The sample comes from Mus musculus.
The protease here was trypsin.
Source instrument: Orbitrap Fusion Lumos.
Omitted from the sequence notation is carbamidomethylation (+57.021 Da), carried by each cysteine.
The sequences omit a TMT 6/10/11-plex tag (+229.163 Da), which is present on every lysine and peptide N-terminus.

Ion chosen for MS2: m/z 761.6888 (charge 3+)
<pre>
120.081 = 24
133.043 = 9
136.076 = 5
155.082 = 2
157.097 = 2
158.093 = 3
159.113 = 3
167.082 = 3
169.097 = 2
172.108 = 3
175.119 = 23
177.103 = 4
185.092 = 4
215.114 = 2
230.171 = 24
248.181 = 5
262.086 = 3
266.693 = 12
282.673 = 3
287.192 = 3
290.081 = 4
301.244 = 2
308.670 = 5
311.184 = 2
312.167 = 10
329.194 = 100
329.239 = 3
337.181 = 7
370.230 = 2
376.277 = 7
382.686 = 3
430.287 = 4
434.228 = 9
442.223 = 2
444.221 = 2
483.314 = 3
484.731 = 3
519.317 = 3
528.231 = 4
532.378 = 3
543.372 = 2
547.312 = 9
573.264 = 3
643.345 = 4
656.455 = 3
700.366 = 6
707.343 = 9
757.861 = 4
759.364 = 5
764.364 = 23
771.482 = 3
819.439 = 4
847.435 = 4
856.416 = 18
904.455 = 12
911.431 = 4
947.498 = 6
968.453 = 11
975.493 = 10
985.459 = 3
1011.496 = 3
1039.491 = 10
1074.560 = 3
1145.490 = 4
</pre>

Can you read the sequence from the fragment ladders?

The precursor m/z of 761.6888 at charge 3+ translates to a neutral mass of 2282.045 Da.

y series | from C-terminus | start H2O + H+ (19.018):
y1 175.119: +156.101 = R
y3 329.194: +154.075 = perhaps G + P (order unknown)
y4 444.221: +115.027 = D
y5 573.264: +129.043 = E
y7 759.364: +186.100 = perhaps S + V (order unknown)
y8 856.416: +97.052 = P
y9 985.459: +129.043 = E
y10 1145.490: +160.031 = C(+57.02)
Going from the last y ion to the whole peptide (MH+): 1137.56 = a gap of unknown composition

Series: b; read from: N-terminus; start: a proton (1.007):
b1 287.192: +286.185 = G with the terminal +229.16
b2 434.228: +147.036 = M(+15.99)
b3 547.312: +113.084 = L/I
b4 707.343: +160.031 = C(+57.02)
b5 764.364: +57.021 = G
b6 911.431: +147.067 = F
b7 968.453: +57.022 = G
b8 1039.491: +71.038 = A

Across the two ladders, b 1039.491 to the complement of y 1145.490: 99.08 = V

Reading, N- to C-terminus: GM(ox)LCGFGAVCEP{186.100}ED{154.075}R (unresolved stretches are given as masses). Any L could be I.

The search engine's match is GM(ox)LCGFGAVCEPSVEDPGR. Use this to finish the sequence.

- SV: calculated 186.100, observed 186.100
- PG: calculated 154.074, observed 154.075
Whole peptide: calculated 2282.033 Da, measured 2282.045.

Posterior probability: 99%
Fragment ions: 329.194: y3, 230.171: intact tag, 120.081: Imm-F, 764.364: b5, 175.119: y1, 856.416: y8, 904.455: b7-CH4SO, 968.453: b7, 312.167: y3-NH3, 1039.491: b8, 975.493: b8-CH4SO, 547.312: b3, 434.228: b2, 707.343: b4, 133.043: Imm-C(cam), 700.366: b5-CH4SO, 759.364: y7, 643.345: b4-CH4SO, 290.081: CE internal, 847.435: b6-CH4SO, 528.231: PSVED internal, 185.092: PS internal, 1145.490: y10, 911.431: b6, 573.264: y5, 1011.496: a8, 483.314: b3-CH4SO, 519.317: a3, 158.093: y1-NH3, 287.192: b1, 985.459: y9, 167.082: PS-H2O internal, 1074.560: b9-CH4SO, 262.086: CE-CO internal, 370.230: b2-CH4SO, 157.097: PS-CO internal, 215.114: y2-NH3, 311.184: y3-H2O, 444.221: y4, 155.082: PG internal